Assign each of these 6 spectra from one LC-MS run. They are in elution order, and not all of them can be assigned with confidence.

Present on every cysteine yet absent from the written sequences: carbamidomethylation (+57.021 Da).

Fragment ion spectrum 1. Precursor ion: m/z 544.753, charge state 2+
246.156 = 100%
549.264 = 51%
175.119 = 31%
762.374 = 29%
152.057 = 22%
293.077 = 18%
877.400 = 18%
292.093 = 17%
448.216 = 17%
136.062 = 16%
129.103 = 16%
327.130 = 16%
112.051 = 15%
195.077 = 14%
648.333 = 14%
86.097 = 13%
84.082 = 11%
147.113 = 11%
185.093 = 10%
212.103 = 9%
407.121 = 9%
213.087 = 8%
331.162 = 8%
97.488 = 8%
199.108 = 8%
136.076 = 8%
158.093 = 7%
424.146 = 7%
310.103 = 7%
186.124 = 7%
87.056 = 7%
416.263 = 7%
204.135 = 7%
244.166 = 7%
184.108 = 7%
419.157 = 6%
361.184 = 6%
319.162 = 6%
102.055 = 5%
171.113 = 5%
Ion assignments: y2 = 246.156, y5 = 549.264, y1 = 175.119, y7 = 762.374, y8 = 877.400, y4 = 448.216, b3 = 327.130, b2-NH3 = 195.077, y6 = 648.333, internal PD-CO = 185.093, b2 = 212.103, internal PD = 213.087, y1-NH3 = 158.093, b4-NH3 = 424.146, b3-NH3 = 310.103, a1 = 87.056, a2 = 184.108, y3 = 361.184
Ranked matches:
* NPDNVTSDAR (99%)

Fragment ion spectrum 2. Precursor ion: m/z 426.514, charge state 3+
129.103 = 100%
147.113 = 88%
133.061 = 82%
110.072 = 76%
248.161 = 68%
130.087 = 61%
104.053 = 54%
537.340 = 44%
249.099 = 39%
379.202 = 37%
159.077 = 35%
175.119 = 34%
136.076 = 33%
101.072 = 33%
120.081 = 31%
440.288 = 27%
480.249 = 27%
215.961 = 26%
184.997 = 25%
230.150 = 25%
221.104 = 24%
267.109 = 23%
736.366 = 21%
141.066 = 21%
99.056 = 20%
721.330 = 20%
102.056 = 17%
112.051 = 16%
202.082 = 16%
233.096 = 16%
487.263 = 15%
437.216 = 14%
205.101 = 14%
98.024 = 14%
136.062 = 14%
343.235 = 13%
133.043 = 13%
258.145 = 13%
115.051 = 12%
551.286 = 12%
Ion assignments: y1-H2O = 129.103, y1 = 147.113, imm H = 110.072, y2 = 248.161, y1-NH3 = 130.087, imm M = 104.053, y3 = 379.202, y4 = 480.249, y2-H2O = 230.150, y7 = 736.366, imm E = 102.056, y8(2+) = 437.216, imm C(cam) = 133.043, y5 = 551.286
Ranked matches:
* DCEHANATMTK (99%)

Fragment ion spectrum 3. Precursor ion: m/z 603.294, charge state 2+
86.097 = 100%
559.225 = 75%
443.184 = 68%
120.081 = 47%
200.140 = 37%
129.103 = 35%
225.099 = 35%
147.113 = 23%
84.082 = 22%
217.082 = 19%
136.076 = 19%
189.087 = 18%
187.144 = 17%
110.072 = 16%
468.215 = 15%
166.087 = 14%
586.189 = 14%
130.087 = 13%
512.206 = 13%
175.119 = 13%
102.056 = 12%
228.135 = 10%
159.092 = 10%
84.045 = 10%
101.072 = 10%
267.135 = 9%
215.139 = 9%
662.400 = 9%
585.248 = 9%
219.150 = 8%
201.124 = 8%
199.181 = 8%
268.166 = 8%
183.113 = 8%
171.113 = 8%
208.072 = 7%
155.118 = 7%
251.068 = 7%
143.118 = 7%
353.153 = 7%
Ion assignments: imm F = 120.081, y1-H2O = 129.103, b2 = 225.099, y1 = 147.113, imm K-NH3 = 84.082, imm H = 110.072, y1-NH3 = 130.087
Ranked matches:
* SHTNFVNCVK (60%)

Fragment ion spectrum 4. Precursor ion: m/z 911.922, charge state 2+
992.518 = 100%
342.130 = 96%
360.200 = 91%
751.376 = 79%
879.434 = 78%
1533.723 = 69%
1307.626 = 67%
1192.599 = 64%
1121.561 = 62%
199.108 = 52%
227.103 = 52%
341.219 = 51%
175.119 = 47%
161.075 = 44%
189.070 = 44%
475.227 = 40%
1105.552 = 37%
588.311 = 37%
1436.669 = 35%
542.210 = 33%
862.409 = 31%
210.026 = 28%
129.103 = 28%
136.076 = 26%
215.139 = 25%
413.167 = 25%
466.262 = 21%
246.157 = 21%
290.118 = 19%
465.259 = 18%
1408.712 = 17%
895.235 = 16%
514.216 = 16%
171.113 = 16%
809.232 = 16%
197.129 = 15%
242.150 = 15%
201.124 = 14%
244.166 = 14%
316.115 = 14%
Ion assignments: y8 = 992.518, internal PED = 342.130, y3 = 360.200, y6 = 751.376, y7 = 879.434, y13 = 1533.723, y11 = 1307.626, y10 = 1192.599, y9 = 1121.561, internal TP = 199.108, internal PE = 227.103, y1 = 175.119, a2 = 161.075, b2 = 189.070, y4 = 475.227, y5 = 588.311, y12 = 1436.669, internal PEDAE = 542.210, y7-NH3 = 862.409, imm Y = 136.076, internal PEDA = 413.167, y2 = 246.157, b3 = 290.118, internal TP-CO = 171.113, internal LQ = 242.150, internal EDA = 316.115
Ranked matches:
* GMTPEDAELQYLDNAR (99%)

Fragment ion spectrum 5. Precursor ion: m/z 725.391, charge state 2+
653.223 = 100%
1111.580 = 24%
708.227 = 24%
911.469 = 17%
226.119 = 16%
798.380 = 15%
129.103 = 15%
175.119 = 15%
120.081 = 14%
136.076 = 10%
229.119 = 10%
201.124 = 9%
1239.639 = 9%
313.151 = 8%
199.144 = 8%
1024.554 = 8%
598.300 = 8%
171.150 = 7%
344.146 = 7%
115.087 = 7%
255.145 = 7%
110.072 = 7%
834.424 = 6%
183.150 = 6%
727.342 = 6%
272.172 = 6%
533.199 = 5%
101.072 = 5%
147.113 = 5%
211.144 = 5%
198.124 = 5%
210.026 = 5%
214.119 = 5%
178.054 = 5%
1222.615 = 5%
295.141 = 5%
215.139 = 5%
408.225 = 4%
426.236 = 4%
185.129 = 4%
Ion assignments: y9 = 1111.580, y7 = 911.469, y6 = 798.380, y1 = 175.119, imm Y = 136.076, y10 = 1239.639, internal PQS = 313.151, y8 = 1024.554, y4 = 598.300, y2-NH3 = 255.145, a2 = 183.150, y5 = 727.342, y2 = 272.172, imm Q = 101.072, b2 = 211.144, y10-NH3 = 1222.615, internal PQS-H2O = 295.141, b4-H2O = 408.225, b4 = 426.236
Ranked matches:
* IPQSILAEYYPR (99%)

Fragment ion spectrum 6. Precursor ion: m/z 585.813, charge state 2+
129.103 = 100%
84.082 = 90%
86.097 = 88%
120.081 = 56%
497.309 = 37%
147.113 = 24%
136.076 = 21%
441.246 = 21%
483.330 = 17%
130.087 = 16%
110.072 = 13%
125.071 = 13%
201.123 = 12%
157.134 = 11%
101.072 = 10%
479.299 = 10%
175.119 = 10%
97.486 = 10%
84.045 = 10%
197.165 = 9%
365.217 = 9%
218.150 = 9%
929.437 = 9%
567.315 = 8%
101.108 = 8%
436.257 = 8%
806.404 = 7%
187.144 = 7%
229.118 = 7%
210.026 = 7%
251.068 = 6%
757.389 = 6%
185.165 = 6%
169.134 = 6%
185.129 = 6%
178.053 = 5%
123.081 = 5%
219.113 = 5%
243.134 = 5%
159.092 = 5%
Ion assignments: y1-H2O = 129.103, imm K-NH3 = 84.082, imm L/I = 86.097, imm F = 120.081, y1 = 147.113, y1-NH3 = 130.087, y3 = 365.217, y7 = 929.437, a1 = 101.108, y4 = 436.257, b6 = 806.404, imm W = 159.092
Ranked matches:
* KLFCWAAFK (98%)

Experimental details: The digestion used trypsin. Setup: Q Exactive, HCD.